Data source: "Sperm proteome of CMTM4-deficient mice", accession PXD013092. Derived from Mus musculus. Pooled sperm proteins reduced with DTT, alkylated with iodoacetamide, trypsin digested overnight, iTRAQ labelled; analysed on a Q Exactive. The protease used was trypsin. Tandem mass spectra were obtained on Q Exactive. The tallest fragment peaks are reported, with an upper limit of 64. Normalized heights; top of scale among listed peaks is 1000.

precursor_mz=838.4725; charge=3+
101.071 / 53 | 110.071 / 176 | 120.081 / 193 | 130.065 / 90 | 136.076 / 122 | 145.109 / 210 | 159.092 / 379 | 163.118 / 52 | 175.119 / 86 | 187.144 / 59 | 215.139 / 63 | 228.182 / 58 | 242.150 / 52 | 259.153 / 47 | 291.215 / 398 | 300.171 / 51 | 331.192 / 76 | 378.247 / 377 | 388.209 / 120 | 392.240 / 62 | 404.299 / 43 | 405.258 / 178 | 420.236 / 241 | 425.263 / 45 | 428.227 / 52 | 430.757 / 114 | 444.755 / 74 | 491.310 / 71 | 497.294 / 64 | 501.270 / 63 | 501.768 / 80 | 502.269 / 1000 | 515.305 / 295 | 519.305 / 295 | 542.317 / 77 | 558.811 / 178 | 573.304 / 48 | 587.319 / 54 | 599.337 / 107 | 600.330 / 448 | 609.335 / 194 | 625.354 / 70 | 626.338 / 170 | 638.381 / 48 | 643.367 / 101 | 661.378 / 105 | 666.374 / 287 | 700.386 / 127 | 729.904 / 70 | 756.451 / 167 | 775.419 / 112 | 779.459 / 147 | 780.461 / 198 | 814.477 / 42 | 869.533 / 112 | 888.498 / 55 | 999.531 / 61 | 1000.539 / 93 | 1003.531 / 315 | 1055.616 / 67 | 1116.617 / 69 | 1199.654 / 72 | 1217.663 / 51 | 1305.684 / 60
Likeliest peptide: [iTRAQ4plex]-EK[iTRAQ4plex]DNIDITLQWLIQHSK[iTRAQ4plex]
Estimated probability: 99%
Chemical formula: C105[13C]9H185N28[15N]3O32
Monoisotopic mass: 2512.4015 Da
Precursor mass error: -2.3 ppm
Bonds covered: 13 of 16
Neutral mass: 2512.396 Da
Order taken from the database: E1-D3, L9-Q10
Fragment assignments: immonium Q 101.071, immonium H 110.071, tag ion 145.109, immonium W 159.092, internal IT-CO 187.144, internal IT 215.139, internal LQ 242.150, y1 291.215, internal WL 300.171, b3++ 331.192, y2 378.247, b4++ 388.209, internal LQW 428.227, b5++ 444.755, y3-H2O 497.294, b6++ 502.269, y3 515.305, y7-H2O++ 519.305, b7++ 558.811, b8-H2O++ 600.330, b8++ 609.335, y4-H2O 625.354, y4-NH3 626.338, y4 643.367, b3 661.378, b10++ 729.904, y5 756.451, b4 775.419, y6 869.533, b5 888.498, b6 1003.531, y7 1055.616, b7 1116.617, b8-H2O 1199.654, b8 1217.663